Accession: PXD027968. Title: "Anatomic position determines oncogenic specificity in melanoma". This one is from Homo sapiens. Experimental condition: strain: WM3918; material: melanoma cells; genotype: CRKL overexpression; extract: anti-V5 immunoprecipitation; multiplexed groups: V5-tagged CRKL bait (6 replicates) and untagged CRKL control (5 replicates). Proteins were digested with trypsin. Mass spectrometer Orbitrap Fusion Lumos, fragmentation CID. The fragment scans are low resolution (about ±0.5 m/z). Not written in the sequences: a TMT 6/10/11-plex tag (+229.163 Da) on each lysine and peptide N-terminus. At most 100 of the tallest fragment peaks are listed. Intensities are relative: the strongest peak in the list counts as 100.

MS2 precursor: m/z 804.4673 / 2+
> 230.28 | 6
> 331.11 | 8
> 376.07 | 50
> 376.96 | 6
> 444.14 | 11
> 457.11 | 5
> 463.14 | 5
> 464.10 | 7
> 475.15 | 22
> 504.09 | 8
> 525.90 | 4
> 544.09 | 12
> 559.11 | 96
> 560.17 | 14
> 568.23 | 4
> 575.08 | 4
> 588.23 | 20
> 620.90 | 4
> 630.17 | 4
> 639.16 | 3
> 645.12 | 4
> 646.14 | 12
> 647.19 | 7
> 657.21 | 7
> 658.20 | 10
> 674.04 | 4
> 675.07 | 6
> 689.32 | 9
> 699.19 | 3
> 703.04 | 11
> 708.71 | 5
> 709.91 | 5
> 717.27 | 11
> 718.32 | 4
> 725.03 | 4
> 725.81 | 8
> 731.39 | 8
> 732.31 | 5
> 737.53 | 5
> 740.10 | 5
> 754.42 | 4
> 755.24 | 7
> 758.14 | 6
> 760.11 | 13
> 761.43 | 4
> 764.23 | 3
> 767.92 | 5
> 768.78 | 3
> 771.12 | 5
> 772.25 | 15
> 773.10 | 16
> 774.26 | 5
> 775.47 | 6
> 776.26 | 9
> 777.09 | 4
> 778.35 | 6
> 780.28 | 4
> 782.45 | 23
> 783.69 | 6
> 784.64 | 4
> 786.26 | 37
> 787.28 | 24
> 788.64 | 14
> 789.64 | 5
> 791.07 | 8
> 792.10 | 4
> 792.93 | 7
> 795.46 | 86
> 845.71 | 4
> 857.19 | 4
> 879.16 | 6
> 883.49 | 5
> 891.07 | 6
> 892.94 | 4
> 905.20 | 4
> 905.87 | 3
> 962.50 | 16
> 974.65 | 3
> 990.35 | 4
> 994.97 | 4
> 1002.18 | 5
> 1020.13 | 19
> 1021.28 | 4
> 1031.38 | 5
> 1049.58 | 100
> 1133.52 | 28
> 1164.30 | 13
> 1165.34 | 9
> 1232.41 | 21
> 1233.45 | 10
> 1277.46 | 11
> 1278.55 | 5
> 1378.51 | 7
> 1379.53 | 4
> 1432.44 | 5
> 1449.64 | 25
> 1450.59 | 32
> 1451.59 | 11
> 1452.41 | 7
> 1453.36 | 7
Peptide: TLDSGTSEIVK
Est. probability: 99%
Alternative assignments: n/a
Precursor error: +1.1 ppm
Matched intensity: 55%
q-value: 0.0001
Source protein: ESF1 homolog (ESF1, Q9H501)
Precursor neutral mass: 1606.920 Da
Explained peaks:
- 1049.58: y(8)
- 559.11: b(3)
- 795.46: precursor-18^2+
- 376.07: y(1)
- 786.26: b(6)-18
- 1133.52: b(9)
- 475.15: y(2)
- 1232.41: b(10)
- 588.23: y(3)
- 962.50: y(7)
- 560.17: b(3) M+1
- 1164.30: y(9)
- 646.14: b(4)
- 444.14: b(2)
- 703.04: b(5)
- 717.27: y(4)
- 1277.46: y(10)
- 1233.45: b(10) M+1
- 1165.34: y(9) M+1
- 776.26: a(6)
- 331.11: b(1)
- 647.19: b(4) M+1
- 376.96: y(1) M+1
- 1031.38: y(8)-18
- 1278.55: y(10) M+1
- 457.11: y(2)-18
- 718.32: y(4) M+1
- 699.19: y(4)-18
- 639.16: y(10)^2+